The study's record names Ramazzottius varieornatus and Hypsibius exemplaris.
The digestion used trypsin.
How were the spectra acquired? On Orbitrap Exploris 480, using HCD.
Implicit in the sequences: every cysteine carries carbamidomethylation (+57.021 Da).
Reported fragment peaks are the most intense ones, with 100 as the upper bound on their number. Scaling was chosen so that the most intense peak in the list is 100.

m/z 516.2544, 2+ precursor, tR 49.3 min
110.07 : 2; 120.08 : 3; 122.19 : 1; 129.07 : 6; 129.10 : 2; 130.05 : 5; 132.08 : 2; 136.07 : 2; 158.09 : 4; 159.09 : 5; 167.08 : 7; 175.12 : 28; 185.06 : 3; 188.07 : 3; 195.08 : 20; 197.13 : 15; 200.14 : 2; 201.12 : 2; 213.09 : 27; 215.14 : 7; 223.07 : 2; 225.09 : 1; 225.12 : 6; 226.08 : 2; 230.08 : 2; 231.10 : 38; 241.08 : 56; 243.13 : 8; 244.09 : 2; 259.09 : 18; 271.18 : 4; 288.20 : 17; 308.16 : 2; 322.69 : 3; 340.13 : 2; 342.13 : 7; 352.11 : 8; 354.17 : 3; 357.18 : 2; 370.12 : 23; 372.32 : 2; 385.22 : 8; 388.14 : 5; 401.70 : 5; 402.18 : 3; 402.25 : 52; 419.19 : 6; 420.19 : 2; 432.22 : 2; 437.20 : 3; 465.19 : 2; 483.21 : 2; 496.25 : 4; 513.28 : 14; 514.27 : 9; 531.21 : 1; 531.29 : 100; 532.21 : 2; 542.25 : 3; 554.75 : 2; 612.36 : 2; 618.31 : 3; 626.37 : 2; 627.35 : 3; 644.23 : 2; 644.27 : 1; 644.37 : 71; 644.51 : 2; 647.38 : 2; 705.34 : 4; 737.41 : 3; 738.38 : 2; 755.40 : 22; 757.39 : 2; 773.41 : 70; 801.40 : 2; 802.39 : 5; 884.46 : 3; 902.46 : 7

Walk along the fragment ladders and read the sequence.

Charge 2+ and m/z 516.2544 put the neutral mass of the precursor at 1030.494 Da.

We read the y series from the C-terminus, starting from water plus a proton (19.018):
y1 175.12: +156.10 = R
y2 288.20: +113.08 = L/I
y3 402.25: +114.05 = N
y4 531.29: +129.04 = E
y5 644.37: +113.08 = L/I
y6 773.41: +129.04 = E
y7 902.46: +129.05 = E
Between the last y ion and the whole peptide (MH+): 129.04 = E

In the b series, reading runs from the N-terminus and begins at a proton (1.007):
b2 259.09: +258.08 = a mass that would fit E + E
b3 388.14: +129.05 = E

The peptide assignment is EEELENLR, for which the calculated mass is 1030.493 Da. Telling L from I takes more than these masses.

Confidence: confident, 99%
Labelled peaks: {"y1": 175.12, "y2": 288.20, "y3": 402.25, "y4": 531.29, "y5": 644.37, "y5(2+)": 322.69, "y6": 773.41, "y7": 902.46, "b2": 259.09, "b3": 388.14, "y1-NH3": 158.09, "y2-NH3": 271.18, "y3-NH3": 385.22, "y4-H2O": 513.28, "y4-NH3": 514.27, "y5-NH3": 627.35, "y6-H2O": 755.40, "b2-H2O": 241.08, "b3-H2O": 370.12, "b4-H2O": 483.21, "a2": 231.10, "int EL-CO": 215.14, "int EL-H2O": 225.12, "int EN-H2O": 226.08, "int EL": 243.13, "int EN": 244.09}